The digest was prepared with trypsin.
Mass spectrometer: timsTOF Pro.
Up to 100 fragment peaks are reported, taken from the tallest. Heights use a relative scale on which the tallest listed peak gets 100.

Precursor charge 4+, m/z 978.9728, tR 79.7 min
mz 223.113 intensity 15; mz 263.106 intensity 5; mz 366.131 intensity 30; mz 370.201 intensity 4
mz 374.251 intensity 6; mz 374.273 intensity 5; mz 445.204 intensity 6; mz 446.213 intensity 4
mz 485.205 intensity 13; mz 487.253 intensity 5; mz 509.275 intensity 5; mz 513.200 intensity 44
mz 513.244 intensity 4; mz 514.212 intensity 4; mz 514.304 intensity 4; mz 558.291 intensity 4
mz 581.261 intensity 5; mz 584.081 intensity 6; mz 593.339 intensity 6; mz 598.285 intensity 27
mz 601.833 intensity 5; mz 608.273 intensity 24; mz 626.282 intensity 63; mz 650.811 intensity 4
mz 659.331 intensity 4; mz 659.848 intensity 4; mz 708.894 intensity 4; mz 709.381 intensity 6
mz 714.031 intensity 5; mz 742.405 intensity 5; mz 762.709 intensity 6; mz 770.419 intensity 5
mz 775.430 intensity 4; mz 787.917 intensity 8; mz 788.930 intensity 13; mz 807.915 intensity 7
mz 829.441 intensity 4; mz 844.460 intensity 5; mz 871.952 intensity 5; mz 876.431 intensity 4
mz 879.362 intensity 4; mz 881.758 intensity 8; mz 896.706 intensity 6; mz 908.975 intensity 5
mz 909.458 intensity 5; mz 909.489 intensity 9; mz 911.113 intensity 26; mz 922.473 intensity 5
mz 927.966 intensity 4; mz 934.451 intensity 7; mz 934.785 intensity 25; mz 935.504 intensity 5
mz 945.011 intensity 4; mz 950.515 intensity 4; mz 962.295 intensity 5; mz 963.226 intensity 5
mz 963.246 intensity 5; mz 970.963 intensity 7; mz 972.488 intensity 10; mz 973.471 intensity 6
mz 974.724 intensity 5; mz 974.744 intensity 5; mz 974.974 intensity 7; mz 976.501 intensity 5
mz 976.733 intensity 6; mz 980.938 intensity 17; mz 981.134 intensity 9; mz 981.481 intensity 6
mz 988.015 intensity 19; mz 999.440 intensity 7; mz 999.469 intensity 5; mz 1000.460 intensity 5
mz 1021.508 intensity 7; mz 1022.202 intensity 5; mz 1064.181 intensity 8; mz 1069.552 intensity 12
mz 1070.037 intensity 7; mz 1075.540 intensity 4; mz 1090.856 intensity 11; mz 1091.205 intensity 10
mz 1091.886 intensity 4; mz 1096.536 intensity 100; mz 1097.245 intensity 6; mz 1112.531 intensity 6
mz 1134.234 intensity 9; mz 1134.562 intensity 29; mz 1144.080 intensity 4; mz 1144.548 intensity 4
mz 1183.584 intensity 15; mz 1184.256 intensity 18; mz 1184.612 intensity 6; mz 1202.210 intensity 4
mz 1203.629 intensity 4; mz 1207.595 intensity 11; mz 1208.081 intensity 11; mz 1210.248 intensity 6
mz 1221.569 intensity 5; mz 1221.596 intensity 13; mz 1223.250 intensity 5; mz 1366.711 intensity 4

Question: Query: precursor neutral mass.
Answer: Result 3911.862 Da; calc: (m/z − 1.00728) × 4.

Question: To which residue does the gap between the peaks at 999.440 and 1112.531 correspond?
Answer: The gap equals 113.091 and corresponds to leucine or isoleucine (L/I), which has a residue mass of 113.084.

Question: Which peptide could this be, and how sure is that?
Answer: SYDFLPEFLASTQEM[Oxidation]YSAELASVDFLRAPEDARK, probability 99%

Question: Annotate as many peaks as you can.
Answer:
  374.25 y3
  601.83 y10++
  708.89 y12++
  787.92 y14++
  844.46 y15++
  908.98 y16++
  988.02 y18++
  1069.55 y19++
  1207.60 y21++
  881.76 y23+++
  934.45 y25+++
  1064.18 y28+++
  1096.54 y29+++
  1134.23 y30+++
  1221.60 y32+++
  366.13 b3
  513.20 b4
  626.28 b5
  999.44 b8
  1112.53 b9
  1183.58 b10
  935.50 y17-H2O++
  1134.56 y20-NH3++
  608.27 b5-H2O
  485.21 a4
  598.29 a5
  974.72 parent-NH3++++
  487.25 internal-FLPE
  558.29 internal-PEFLA
  974.97 parent-NH3++++ M+1

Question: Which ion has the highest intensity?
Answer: At m/z 1096.536: y29+++, corresponding to the last 29 residues (PEFLASTQEMYSAELASVDFLRAPEDARK), charge 3+.

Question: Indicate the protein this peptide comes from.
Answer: Leukocyte elastase inhibitor (SERPINB1, Q1JPB0), residues 96 to 129.

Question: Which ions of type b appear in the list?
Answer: b3, b4, b5, b8, b9 and b10.

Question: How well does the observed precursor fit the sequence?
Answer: Since the calculated m/z is 978.9714, the error works out to +1.5 ppm.